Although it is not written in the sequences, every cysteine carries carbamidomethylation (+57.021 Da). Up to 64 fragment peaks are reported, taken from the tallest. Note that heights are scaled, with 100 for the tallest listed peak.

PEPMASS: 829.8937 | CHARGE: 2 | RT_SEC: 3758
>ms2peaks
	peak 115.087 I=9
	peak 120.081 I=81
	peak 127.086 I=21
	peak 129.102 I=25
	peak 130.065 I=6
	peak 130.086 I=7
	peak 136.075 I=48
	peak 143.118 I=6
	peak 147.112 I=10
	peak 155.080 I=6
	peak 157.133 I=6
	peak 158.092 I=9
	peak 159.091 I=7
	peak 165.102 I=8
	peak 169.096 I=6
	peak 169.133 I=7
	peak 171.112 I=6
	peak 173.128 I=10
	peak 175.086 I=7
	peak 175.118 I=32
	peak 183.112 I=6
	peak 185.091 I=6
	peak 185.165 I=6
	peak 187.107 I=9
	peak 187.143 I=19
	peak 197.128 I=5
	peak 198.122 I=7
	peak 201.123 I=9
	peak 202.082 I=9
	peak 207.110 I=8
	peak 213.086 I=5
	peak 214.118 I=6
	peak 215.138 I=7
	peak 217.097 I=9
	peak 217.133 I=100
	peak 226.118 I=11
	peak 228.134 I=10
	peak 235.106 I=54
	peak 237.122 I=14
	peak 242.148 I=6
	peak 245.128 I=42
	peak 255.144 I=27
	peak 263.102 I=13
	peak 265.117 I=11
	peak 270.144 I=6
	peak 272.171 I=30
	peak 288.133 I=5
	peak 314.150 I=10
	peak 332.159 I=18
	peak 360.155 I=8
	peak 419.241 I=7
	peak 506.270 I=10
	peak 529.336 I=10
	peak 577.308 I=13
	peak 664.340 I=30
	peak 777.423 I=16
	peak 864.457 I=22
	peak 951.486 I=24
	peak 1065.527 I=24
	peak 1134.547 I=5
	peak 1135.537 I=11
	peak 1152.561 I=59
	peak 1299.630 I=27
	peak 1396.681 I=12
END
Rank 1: DFPFSNSSLSASFPR
Probability: 0.99
Formula: C75H107N19O24 | Mass error: -0.5 ppm | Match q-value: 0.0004 | Stretches of unproven order: D1-F2
Marked peaks: 217.133 FP-CO internal; 120.081 imm(F); 1152.561 y11; 235.106 a2; 245.128 FP internal; 175.118 y1; 664.340 y6; 272.171 y2; 255.144 y2-NH3; 1299.630 y12; 1065.527 y10; 951.486 y9; 864.457 y8; 332.159 a3; 777.423 y7; 263.102 b2; 577.308 y5; 1396.681 y13; 1135.537 y11-NH3; 506.270 y4; 173.128 SL-CO internal; 202.082 SN internal; 158.092 y1-NH3; 201.123 SL internal; 360.155 b3; 419.241 y3; 183.112 SL-H2O internal; 1134.547 y11-H2O

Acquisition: Proteins were digested with trypsin. Ions fragmented via HCD.